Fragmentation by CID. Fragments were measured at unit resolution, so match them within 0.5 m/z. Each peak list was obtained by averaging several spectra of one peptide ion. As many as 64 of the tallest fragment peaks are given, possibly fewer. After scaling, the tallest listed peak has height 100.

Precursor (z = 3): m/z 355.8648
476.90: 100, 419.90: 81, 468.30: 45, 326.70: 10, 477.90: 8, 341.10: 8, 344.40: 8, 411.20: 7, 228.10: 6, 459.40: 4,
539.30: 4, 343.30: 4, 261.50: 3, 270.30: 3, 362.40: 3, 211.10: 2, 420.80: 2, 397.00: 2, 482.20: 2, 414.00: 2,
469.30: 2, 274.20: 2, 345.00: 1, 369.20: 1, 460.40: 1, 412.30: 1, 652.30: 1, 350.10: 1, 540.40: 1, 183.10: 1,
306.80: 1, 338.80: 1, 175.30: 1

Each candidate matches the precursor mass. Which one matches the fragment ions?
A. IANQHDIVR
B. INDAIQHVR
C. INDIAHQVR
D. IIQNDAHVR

B
Matched b and y ions by option: 4 for A, 14 for B, 10 for C and 8 for D.

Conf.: 0.99
Assignments: {"b2-NH3": 211.10, "b2": 228.10, "y4 2+": 270.30, "y5 2+": 326.70, "y6 2+": 362.40, "y3": 411.20, "y3 isotope": 412.30, "y7 2+": 419.90, "y8 2+": 476.90, "y4": 539.30, "y4 isotope": 540.40}